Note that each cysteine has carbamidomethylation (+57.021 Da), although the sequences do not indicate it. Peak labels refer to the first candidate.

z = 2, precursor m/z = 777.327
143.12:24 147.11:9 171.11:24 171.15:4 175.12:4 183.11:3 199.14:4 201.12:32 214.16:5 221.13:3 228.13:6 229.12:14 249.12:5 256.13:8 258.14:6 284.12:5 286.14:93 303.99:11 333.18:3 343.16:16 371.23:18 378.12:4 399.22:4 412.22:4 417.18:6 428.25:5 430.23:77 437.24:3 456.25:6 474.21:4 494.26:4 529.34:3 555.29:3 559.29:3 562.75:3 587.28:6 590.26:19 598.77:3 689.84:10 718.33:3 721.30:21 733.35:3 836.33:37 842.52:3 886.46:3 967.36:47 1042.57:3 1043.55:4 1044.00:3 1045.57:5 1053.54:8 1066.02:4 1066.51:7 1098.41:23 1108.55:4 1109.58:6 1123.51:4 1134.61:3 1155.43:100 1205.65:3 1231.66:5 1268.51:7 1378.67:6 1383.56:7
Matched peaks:
ion	m/z
y1+	147.11
y3+	333.18
y4+	430.23
y5+	590.26
y6+	721.30
y7+	836.33
y8+	967.36
y9+	1098.41
y10+	1155.43
y11+	1268.51
y12+	1383.56
b2+	171.11
b3+	286.14
b4+	399.22
b5+	456.25
b6+	587.28
b7+	718.33
y4-H2O+	412.22
a2+	143.12
a3+	258.14
a4+	371.23
a5+	428.25
a6+	559.29
LD-CO internal	201.12
LD internal	229.12
PGE internal	284.12
MMD internal	378.12
DIGM internal	417.18
Best match: GLDIGMMDMCPGEK
Confidence in the match: 99%
Formula: C62H104N16O22S4
Monoisotopic mass: 1552.6394 Da
Intensity explained: 78%
Bond coverage: 11 of 13
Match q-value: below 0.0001
Species: Bos taurus
Precursor neutral mass: 1552.639 Da
Stretches of unproven order: G1-L2, G12-E13

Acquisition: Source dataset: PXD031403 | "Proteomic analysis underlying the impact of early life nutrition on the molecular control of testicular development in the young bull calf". organism=Bos taurus. Recorded for this sample: material: testes parenchyma. Protein digestion was performed with trypsin. The mass spectrometer used was Q Exactive, with HCD as the fragmentation method.